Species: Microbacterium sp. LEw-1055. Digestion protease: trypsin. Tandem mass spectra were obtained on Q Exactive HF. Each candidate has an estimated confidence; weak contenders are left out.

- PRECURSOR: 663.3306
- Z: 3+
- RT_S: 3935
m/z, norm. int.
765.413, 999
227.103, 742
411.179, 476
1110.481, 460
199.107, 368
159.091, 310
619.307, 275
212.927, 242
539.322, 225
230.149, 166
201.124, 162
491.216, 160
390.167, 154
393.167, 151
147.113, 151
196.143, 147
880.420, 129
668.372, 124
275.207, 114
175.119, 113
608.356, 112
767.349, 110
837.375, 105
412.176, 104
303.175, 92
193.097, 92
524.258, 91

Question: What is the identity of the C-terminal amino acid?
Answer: Lysine [K].

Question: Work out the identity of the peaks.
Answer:
147.113: y1 +K
275.207: y2 +K
539.322: y4 +YT
668.372: y5 +E
765.413: y6 +P
411.179: b3 +WSH
524.258: b4 +I
767.349: b6 +QD
880.420: b7 +L
1110.481: b9 +DD
393.167: b3-H2O
199.107: int. PE-CO
227.103: int. PE
230.149: int. TK
390.167: int. PEY
491.216: int. PEYT
619.307: int. PEYTK
159.091: W immonium

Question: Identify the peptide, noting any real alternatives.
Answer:
#1 WSHIQDLDDIPEYTKK - 0.99

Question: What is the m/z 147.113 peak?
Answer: m/z 147.113, ion y1, the last residue (K), charge 1+.

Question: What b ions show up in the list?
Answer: b3, b4, b6, b7 and b9.